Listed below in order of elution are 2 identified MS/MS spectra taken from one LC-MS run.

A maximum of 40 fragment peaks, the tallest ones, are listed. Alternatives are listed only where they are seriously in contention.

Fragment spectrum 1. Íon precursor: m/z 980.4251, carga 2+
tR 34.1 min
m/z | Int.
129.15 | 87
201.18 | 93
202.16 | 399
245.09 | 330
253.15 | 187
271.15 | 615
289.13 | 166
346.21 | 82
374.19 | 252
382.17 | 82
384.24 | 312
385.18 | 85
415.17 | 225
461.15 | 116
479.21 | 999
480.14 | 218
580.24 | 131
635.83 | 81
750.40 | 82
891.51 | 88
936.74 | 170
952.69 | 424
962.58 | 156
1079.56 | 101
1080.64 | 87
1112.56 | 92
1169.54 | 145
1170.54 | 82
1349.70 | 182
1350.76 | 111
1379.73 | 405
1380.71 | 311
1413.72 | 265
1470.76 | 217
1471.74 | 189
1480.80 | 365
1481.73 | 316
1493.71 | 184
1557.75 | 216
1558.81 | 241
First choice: NSSISGPFGSRSSDTPM(ox)ES at M+1
Reliability: 99%
Other contenders: none in contention
Bonds covered: 10 of 18; Source protein: Periodic tryptophan protein 1 homolog (PWP1, Q13610); Organism: Homo sapiens
Identified fragments: b2 = 202.16 | b3-H2O = 271.15 | b3 = 289.13 | y3 = 382.17 | b4-H2O = 384.24 | y4 = 479.21 | y4 iso1 = 480.14 | y5 = 580.24 | y10 = 1112.56 | y11 = 1169.54 | y11 iso1 = 1170.54 | b14 = 1379.73 | b14 iso1 = 1380.71 | y13 = 1413.72 | y14 = 1470.76 | y14 iso1 = 1471.74 | b15 = 1480.80 | b15 iso1 = 1481.73 | y15 = 1557.75 | y15 iso1 = 1558.81

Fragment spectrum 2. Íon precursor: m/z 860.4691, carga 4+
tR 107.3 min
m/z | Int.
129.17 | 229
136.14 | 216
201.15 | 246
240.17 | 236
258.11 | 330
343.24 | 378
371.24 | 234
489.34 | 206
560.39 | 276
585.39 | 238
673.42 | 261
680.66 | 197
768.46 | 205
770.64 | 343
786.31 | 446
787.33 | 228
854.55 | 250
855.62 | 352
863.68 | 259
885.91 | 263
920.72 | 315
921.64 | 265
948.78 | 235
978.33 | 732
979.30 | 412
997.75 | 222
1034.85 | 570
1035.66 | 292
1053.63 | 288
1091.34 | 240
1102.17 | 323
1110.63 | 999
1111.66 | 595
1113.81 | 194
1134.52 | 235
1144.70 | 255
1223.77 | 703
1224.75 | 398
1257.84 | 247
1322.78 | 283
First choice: LSGIVDIKNGFLLLNDSNTTVLGGEVEHLIEK at M+1
Reliability: 95%
Other contenders: none in contention
Bonds covered: 15 of 31; Source protein: Tudor domain-containing protein 3 (TDRD3, Q9H7E2); Organism: Homo sapiens
Identified fragments: y1-H2O = 129.17 | b2 = 201.15 | b3-H2O = 240.17 | b3 = 258.11 | a4 = 343.24 | b4 = 371.24 | b6 = 585.39 | y6 = 768.46 | y16-H2O^2 = 854.55 | y16^2 = 863.68 | b18-H2O^2 = 948.78 | y18^2 = 978.33 | b10 = 997.75 | y19^2 = 1034.85 | y9 = 1053.63 | y20^2 = 1091.34 | y10 = 1110.63 | y10 iso1 = 1111.66 | b11 = 1144.70 | y11 = 1223.77 | y11 iso1 = 1224.75 | b12 = 1257.84 | y12 = 1322.78

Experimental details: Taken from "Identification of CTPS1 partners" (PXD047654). The analysed material came from Homo sapiens. The study asks which proteins associate with the CTP synthetase CTPS1. GFP-tagged CTPS1 or GFP alone was stably expressed in CTPS1-knockout HEK293T cells and pulled down with anti-GFP beads for interactor identification by LC-MS/MS, with four independent samples per bait. Protease used: trypsin. Spectra were recorded on Orbitrap Fusion using HCD fragmentation. The fragment scans are low resolution (about ±0.5 m/z).